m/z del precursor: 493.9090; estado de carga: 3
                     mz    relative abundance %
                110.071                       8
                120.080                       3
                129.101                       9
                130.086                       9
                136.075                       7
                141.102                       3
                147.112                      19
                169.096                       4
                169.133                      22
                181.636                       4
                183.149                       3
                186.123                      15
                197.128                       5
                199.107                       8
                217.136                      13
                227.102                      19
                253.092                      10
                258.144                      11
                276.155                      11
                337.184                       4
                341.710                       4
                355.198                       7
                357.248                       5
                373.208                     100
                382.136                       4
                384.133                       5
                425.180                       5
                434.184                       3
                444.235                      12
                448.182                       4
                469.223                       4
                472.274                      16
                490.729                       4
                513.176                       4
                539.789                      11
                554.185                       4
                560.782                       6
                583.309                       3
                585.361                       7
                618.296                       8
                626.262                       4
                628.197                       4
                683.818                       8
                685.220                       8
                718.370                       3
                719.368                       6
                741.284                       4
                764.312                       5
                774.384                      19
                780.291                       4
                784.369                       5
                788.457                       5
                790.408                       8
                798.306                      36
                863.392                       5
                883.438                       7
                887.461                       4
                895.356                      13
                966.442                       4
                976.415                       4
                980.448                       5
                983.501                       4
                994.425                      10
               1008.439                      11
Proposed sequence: LMDHEDGPLVPEK
Estimated probability: 99%
PTMs: none
Calculated monoisotopic mass: 1478.7075 Da
Error: -1.6 ppm
Explained intensity: 67%
Backbone bonds with an ion: 12 of 12
Protein: Probable methyltransferase PMT14 (At4g18030, Q94EJ6)
Taxon: Arabidopsis thaliana
Order not fixed by the main ion series: none
Fragment ions: H immonium at 110.071; y(1)-H2O at 129.101; y(1)-NH3 at 130.086; y(1) at 147.112; internal VP-CO at 169.133; internal VP at 197.128; internal PE-CO at 199.107; a(2) at 217.136; internal PE at 227.102; internal DH at 253.092; y(2)-H2O at 258.144; y(2) at 276.155; y(6) 2+ at 341.710; y(3)-H2O at 355.198; y(3) at 373.208; internal DHE at 382.136; internal MDH at 384.133; b(8) 2+ at 448.182; y(4) at 472.274; internal MDHE at 513.176; y(10) 2+ at 560.782; y(5) at 585.361; y(11) 2+ at 618.296; b(5) at 626.262; y(12) 2+ at 683.818; b(6) at 741.284; b(7)-H2O at 780.291; b(7) at 798.306; b(8) at 895.356; a(9) at 980.448; y(9) at 983.501; b(9) at 1008.439

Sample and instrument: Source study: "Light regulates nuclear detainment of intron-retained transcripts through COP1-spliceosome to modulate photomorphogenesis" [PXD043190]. Sample organism: Arabidopsis thaliana. Sample conditions: genotype: DCS3 overexpression (HA tag); treatment: immunoprecipitation bait DCS3 (HA tag). Cleaved with trypsin. Precursors were fragmented using HCD; instrument: Orbitrap Fusion.